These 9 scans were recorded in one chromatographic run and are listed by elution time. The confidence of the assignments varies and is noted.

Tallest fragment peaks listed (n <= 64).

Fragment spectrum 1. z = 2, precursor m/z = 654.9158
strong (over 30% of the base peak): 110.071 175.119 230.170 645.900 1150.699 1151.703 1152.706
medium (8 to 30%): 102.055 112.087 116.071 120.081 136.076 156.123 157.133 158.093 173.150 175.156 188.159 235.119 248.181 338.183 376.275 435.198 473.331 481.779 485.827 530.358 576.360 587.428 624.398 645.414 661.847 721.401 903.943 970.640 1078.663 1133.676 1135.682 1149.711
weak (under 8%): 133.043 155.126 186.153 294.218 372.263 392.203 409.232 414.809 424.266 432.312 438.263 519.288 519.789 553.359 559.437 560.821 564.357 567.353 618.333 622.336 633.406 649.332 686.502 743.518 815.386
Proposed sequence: [TMT6plex]-K[TMT6plex]VGINYR at M+1, good, 90%
Ion assignments:
m/z 230.170: intact tag
m/z 175.119: y1
m/z 645.900: prec-17(2+)
m/z 485.827: b5(2+)
m/z 587.428: b1
m/z 136.076: Imm-Y
m/z 112.087: Imm-R-17
m/z 721.401: y6
m/z 158.093: y1-17
m/z 970.640: b5
m/z 645.414: prec-18(2+)
m/z 435.198: y3-17
m/z 338.183: y2
m/z 567.353: b6(2+)
m/z 622.336: y5
m/z 743.518: b3
m/z 686.502: b2
m/z 559.437: a1

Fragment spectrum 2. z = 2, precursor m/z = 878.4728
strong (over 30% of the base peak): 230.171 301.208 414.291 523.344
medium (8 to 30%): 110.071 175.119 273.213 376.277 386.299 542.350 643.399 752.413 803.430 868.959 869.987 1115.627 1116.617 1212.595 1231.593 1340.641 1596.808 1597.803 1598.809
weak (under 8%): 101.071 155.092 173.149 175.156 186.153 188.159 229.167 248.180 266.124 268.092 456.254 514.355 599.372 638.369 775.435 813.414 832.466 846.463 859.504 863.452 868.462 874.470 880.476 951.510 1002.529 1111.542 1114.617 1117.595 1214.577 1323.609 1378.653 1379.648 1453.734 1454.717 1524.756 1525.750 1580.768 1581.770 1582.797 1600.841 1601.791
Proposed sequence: [TMT6plex]-AIQTC[Carbamidomethyl]AQNDFK[TMT6plex] at M+2, firm, 99%
Ion assignments:
m/z 230.171: intact tag
m/z 301.208: b1
m/z 523.344: y2
m/z 414.291: b2
m/z 376.277: y1
m/z 542.350: b3
m/z 273.213: a1
m/z 868.959: prec-17(2+)
m/z 1231.593: b9
m/z 386.299: a2
m/z 1212.595: y8
m/z 803.430: b5
m/z 1340.641: y9
m/z 643.399: b4
m/z 752.413: y4
m/z 638.369: y3
m/z 951.510: y6
m/z 1111.542: y7
m/z 874.470: b6
m/z 1002.529: b7
m/z 1453.734: y10
m/z 775.435: a5
m/z 514.355: a3
m/z 880.476: y5
m/z 1214.577: b9-17
m/z 1379.648: b10 13C
m/z 863.452: y5-17
m/z 868.462: prec-18(2+)
m/z 1323.609: y9-17
m/z 1378.653: b10
m/z 101.071: Imm-Q

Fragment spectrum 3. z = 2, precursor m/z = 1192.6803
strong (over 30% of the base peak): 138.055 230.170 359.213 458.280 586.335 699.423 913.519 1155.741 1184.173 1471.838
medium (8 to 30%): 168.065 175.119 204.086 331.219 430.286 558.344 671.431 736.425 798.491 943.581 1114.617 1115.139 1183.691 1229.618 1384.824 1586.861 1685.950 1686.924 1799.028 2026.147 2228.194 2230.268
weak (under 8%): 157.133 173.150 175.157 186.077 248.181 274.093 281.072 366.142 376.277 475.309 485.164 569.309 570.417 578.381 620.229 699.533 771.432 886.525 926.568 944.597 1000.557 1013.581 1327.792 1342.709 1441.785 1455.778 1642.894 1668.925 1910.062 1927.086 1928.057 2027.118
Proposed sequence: [TMT6plex]-EVQLVDSGGDLVK[TMT6plex]PGGSLR, fair, 75%
Ion assignments:
m/z 586.335: b3
m/z 230.170: intact tag
m/z 359.213: b1
m/z 1471.838: y13
m/z 913.519: b6
m/z 1155.741: y9
m/z 458.280: b2
m/z 699.423: b4
m/z 1184.173: prec-17(2+)
m/z 1799.028: b13
m/z 1229.618: b10
m/z 798.491: b5
m/z 1586.861: y14
m/z 331.219: a1
m/z 175.119: y1
m/z 1183.691: prec-18(2+)
m/z 736.425: y13(2+)
m/z 1685.950: y15
m/z 430.286: a2
m/z 943.581: y7
m/z 558.344: a3
m/z 1384.824: y12
m/z 671.431: a4
m/z 2026.147: y18
m/z 1441.785: b12
m/z 1342.709: b11
m/z 1910.062: y17-17
m/z 1000.557: b7
m/z 578.381: y9(2+)
m/z 1013.581: y18(2+)
m/z 926.568: y7-17
m/z 1927.086: y17
m/z 1327.792: y11
m/z 570.417: LVK[TMT6plex] internal
m/z 1668.925: y15-17
m/z 569.309: b3-17

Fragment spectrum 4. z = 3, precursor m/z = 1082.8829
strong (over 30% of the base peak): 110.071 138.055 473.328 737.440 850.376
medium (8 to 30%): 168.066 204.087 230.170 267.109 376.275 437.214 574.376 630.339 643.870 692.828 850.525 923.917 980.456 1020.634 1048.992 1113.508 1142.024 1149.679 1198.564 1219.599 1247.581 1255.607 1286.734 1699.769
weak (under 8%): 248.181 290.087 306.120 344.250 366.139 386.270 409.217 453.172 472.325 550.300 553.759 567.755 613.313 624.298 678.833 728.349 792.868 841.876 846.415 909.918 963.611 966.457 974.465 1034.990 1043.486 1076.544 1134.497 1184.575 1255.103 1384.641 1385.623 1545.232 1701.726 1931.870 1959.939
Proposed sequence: [TMT6plex]-REDSEQC[Carbamidomethyl]IHAEDFIHEGIIYTPK[TMT6plex] at M+1, firm, 99%
Ion assignments:
m/z 473.328: y2
m/z 110.071: Imm-H
m/z 850.376: b12(2+)
m/z 737.440: y4
m/z 574.376: y3
m/z 230.170: intact tag
m/z 923.917: b13(2+)
m/z 850.525: y5
m/z 630.339: b3
m/z 1020.634: y7
m/z 376.275: y1
m/z 692.828: b9(2+)
m/z 1142.024: b17(2+)
m/z 643.870: y9(2+)
m/z 1149.679: y8
m/z 1286.734: y9
m/z 1699.769: b12
m/z 1048.992: b15(2+)
m/z 267.109: HE internal
m/z 1198.564: b18(2+)
m/z 1113.508: b16(2+)
m/z 980.456: b14(2+)
m/z 1219.599: a8
m/z 1255.607: b19(2+) 13C
m/z 1247.581: b8
m/z 437.214: IHEG internal
m/z 567.755: b7(2+)
m/z 792.868: b11(2+)
m/z 846.415: b5
m/z 728.349: b10(2+)
m/z 1384.641: b9
m/z 1255.103: b19(2+)
m/z 1959.939: b14
m/z 624.298: b8(2+)
m/z 963.611: y6
m/z 386.270: b1
m/z 841.876: b12-17(2+)
m/z 453.172: HAED internal
m/z 974.465: b6
m/z 1076.544: prec-18(3+)
m/z 1134.497: b7
m/z 613.313: b3-17

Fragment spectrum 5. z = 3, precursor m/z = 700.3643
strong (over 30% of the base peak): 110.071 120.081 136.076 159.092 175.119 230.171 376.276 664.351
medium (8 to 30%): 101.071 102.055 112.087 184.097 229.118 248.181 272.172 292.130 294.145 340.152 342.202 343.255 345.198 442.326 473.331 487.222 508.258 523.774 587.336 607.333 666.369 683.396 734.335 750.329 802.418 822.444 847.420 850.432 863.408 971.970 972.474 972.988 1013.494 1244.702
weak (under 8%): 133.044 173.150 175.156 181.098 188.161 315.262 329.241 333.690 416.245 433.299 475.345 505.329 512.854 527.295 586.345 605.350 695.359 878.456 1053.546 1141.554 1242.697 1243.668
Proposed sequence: [TMT6plex]-DYVGWYQQFPGTRPR, fair, 75%
Ion assignments:
m/z 230.171: intact tag
m/z 136.076: Imm-Y
m/z 120.081: Imm-F
m/z 175.119: y1
m/z 159.092: Imm-W
m/z 664.351: b4
m/z 850.432: b5
m/z 101.071: Imm-Q
m/z 683.396: y6
m/z 666.369: y6-17
m/z 342.202: y6(2+)
m/z 272.172: y2
m/z 508.258: b2
m/z 345.198: b1
m/z 607.333: b3
m/z 292.130: YQ internal
m/z 112.087: Imm-R-17
m/z 1013.494: b6
m/z 333.690: y6-17(2+)
m/z 586.345: y5
m/z 1141.554: b7

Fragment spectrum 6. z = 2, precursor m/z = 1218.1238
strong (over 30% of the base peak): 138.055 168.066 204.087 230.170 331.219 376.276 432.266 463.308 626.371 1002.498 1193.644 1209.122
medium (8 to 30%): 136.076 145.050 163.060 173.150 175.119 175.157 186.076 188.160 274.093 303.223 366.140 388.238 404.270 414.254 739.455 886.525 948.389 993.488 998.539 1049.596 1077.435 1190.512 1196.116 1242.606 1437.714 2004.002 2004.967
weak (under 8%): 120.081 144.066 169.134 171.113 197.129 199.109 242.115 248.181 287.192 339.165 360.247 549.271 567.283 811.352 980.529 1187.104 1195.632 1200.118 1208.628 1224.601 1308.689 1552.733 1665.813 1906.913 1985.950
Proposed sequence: [TMT6plex]-TTPP[Oxidation]QLDEDGSYFLYSK[TMT6plex], tentative, 50% / [TMT6plex]-TTP[Oxidation]PQLDEDGSYFLYSK[TMT6plex], speculative, 25%
Ion assignments (first sequence):
m/z 230.170: intact tag
m/z 432.266: b2
m/z 331.219: b1
m/z 1209.122: prec-18(2+)
m/z 463.308: y2
m/z 626.371: y3
m/z 1193.644: y8
m/z 376.276: y1
m/z 1002.498: y15(2+)
m/z 404.270: a2
m/z 739.455: y4
m/z 414.254: b2-18
m/z 303.223: a1
m/z 1242.606: b9
m/z 136.076: Imm-Y
m/z 886.525: y5
m/z 1437.714: y10
m/z 2004.002: y15
m/z 998.539: b7
m/z 993.488: y15-18(2+)
m/z 1049.596: y6
m/z 171.113: TP-28 internal
m/z 339.165: PP[Oxidation]Q internal
m/z 1224.601: b9-18
m/z 242.115: P[Oxidation]Q internal
m/z 1552.733: y11
m/z 1906.913: y14
m/z 980.529: b7-18
m/z 1665.813: y12
m/z 1985.950: y15-18
m/z 199.109: TP internal
m/z 120.081: Imm-F

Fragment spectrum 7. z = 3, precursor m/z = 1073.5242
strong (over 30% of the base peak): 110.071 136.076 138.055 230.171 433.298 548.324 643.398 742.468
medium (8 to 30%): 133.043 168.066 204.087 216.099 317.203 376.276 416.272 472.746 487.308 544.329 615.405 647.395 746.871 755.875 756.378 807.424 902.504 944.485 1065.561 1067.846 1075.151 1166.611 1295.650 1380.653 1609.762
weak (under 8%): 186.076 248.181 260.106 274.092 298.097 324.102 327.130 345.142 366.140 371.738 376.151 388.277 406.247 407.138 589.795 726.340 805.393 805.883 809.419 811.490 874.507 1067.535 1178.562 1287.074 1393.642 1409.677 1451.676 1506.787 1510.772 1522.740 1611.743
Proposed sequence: [TMT6plex]-SVAGVVC[Carbamidomethyl]YTENTVSAASDSFHC[Carbamidomethyl]VN[Deamidated]GK[TMT6plex], firm, 99%
Ion assignments:
m/z 433.298: y2
m/z 548.324: y3
m/z 742.468: b6
m/z 643.398: b5
m/z 230.171: intact tag
m/z 110.071: Imm-H
m/z 136.076: Imm-Y
m/z 807.424: y5
m/z 902.504: b7
m/z 544.329: b4
m/z 647.395: y4
m/z 944.485: y6
m/z 487.308: b3
m/z 472.746: y6(2+)
m/z 416.272: b2
m/z 133.043: Imm-C(cam)
m/z 317.203: b1
m/z 615.405: a5
m/z 1609.762: y13
m/z 376.276: y1
m/z 1295.650: b10
m/z 1065.561: b8
m/z 1067.846: prec-17(3+)
m/z 216.099: NT internal
m/z 1380.653: y10
m/z 1166.611: b9
m/z 1451.676: y11
m/z 589.795: y8(2+)
m/z 345.142: TEN internal
m/z 298.097: HC[Carbamidomethyl] internal
m/z 388.277: a2
m/z 260.106: VC[Carbamidomethyl] internal
m/z 1393.642: b24(2+)
m/z 327.130: TEN-18 internal
m/z 874.507: a7
m/z 726.340: y11(2+)
m/z 324.102: C[Carbamidomethyl]Y internal

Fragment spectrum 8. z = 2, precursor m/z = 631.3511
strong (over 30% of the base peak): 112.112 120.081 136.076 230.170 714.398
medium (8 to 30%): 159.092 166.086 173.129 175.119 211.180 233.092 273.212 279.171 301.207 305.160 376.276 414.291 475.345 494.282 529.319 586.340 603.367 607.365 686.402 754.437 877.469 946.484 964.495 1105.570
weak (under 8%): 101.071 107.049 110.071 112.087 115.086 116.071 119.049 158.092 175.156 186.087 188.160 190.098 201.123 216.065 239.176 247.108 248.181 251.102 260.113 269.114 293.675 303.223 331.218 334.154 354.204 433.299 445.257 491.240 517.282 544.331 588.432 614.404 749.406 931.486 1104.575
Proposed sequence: [TMT6plex]-TYLFWFR, tentative, 50%
Ion assignments:
m/z 136.076: Imm-Y
m/z 120.081: Imm-F
m/z 230.170: intact tag
m/z 175.119: y1
m/z 159.092: Imm-W
m/z 607.365: b3
m/z 754.437: b4
m/z 305.160: y2-17
m/z 494.282: b2
m/z 158.092: y1-17
m/z 331.218: b1
m/z 112.087: Imm-R-17
m/z 931.486: y6
m/z 303.223: a1
m/z 491.240: y3-17

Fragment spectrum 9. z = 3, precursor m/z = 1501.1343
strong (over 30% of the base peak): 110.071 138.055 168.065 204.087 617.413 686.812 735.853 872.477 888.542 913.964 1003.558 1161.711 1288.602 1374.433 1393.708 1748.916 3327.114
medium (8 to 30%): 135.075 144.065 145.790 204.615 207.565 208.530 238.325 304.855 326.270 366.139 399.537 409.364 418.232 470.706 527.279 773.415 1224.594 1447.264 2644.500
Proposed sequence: [TMT6plex]-GMQGGLVGDDETVALTAFVVIALQHGLAIFQDDAAEQLK[TMT6plex] at M+2, tentative, 60%
Ion assignments:
m/z 872.477: b7
m/z 110.071: Imm-H
m/z 1288.602: b11
m/z 1393.708: y10
m/z 617.413: y3
m/z 888.542: y6
m/z 1748.916: b32(2+)
m/z 1003.558: y7
m/z 773.415: b6
m/z 418.232: b2

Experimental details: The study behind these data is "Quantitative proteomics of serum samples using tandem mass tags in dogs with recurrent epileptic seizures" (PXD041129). Taxonomy: Canis lupus. The sample: material: serum. Proteins were cut into peptides with trypsin. These spectra were measured on Q Exactive.